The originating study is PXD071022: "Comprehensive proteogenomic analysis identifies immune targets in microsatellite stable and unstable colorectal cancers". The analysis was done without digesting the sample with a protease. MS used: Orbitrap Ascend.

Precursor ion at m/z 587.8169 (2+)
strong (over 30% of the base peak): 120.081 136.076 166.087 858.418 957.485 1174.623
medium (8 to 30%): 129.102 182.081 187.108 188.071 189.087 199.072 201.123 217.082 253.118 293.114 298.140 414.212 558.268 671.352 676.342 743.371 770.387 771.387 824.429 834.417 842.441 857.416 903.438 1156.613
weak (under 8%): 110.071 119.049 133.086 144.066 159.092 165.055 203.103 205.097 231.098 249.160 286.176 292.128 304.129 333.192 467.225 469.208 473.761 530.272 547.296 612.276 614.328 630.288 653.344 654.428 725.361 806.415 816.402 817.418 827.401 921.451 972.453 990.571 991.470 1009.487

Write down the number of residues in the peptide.
The peptide is 9 residues long.

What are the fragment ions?
- y1 +W, 205.10
- y2 +K, 333.19
- y7 2+, 473.76
- b4, 467.23
- b5 +Y, 630.29
- b6 +L, 743.37
- b7 +V, 842.44
- b5-H2O, 612.28
- b6-H2O, 725.36
- b7-H2O, 824.43
- a2, 201.12
- p, 1174.62
- immonium H, 110.07
- immonium Y, 136.08
- immonium W, 159.09

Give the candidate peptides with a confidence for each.
EVTHYLVKW
Certainty: 0.99

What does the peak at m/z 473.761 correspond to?
m/z 473.761 is labelled y7 2+, which refers to the last 7 residues (THYLVKW), charge 2+.

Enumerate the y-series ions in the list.
y1, y2 and y7.